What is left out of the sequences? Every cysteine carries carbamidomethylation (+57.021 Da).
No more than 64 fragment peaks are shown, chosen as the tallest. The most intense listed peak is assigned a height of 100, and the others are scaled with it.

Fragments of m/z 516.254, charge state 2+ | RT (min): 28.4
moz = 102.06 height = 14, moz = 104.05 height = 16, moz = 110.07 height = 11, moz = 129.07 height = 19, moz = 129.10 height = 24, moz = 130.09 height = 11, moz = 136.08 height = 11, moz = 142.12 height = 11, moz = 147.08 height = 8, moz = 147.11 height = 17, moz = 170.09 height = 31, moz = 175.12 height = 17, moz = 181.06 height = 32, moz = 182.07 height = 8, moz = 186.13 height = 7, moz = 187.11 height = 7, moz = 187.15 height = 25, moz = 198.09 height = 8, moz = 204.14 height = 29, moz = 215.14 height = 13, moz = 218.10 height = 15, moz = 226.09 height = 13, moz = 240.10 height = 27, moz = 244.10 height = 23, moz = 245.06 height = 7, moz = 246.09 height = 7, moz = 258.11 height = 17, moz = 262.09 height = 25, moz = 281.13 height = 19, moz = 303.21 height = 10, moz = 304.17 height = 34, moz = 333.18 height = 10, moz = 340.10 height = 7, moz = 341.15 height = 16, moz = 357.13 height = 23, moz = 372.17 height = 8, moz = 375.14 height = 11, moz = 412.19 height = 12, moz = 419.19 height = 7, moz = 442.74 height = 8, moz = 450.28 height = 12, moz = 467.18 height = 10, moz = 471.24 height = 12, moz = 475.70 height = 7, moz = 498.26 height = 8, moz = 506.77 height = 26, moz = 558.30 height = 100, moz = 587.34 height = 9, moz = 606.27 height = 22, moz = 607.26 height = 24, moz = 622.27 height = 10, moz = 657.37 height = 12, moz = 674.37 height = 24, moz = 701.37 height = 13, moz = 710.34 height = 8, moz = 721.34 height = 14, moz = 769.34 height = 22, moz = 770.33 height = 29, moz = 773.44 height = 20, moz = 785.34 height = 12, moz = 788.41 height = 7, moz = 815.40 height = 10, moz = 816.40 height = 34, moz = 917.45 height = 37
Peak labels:
- 102.06: a1
- 104.05: immonium M
- 129.10: y1-H2O
- 130.09: y1-NH3
- 147.11: y1
- 226.09: b2-H2O
- 244.10: b2
- 333.18: y3
- 341.15: internal-PQD
- 357.13: b3-H2O
- 375.14: b3
- 412.19: internal-PQDA
- 558.30: y5
- 657.37: y6
- 788.41: y7
Call: ENMVPQDAK
ID confidence: 99%
Mods: none
Theoretical neutral mass: 1030.4753 Da
Measured neutral mass: 1030.493 Da
Order not shown by the fragments: E1-N2, P5-Q6, D7-A8

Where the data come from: Protease for the digest: trypsin. MS instrument: Q Exactive HF-X | fragmentation: HCD.